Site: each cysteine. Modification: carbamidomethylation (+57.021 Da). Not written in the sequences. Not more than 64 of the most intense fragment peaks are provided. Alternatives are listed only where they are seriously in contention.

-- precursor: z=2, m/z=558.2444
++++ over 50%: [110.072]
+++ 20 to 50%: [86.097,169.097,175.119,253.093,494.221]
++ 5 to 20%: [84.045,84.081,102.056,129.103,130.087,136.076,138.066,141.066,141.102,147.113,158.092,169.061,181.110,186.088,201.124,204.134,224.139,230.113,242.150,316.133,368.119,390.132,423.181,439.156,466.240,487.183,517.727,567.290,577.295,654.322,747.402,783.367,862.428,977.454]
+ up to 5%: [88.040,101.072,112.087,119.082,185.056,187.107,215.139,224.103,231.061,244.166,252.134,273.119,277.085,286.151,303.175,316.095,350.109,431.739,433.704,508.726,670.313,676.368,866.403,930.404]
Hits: {"ANM[+15.9949]ESTYQR": "firm"}
Modified residues: oxidation on M3 | Molecular formula: C44H70N14O18S | Precursor mass error: +2.6 ppm | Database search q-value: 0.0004 | Species: Caenorhabditis elegans | Measured neutral mass: 1114.474 Da
Fragment assignments:
imm E-H2O: 84.045
imm Q: 101.072
imm E: 102.056
imm R-NH3: 112.087
imm Y: 136.076
a2: 158.092
b2-NH3: 169.061
y1: 175.119
b2: 186.088
y2-NH3: 286.151
y2: 303.175
b3-NH3: 316.095
y3: 466.240
y4: 567.290
y5: 654.322
y6: 783.367
y7-CH4SO: 866.403
y7: 930.404

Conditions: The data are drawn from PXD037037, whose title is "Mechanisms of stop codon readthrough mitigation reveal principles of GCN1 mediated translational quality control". The study's record names Caenorhabditis elegans and Homo sapiens. Proteins were subjected to digestion with trypsin. Instrument and fragmentation method: Q Exactive HF, HCD.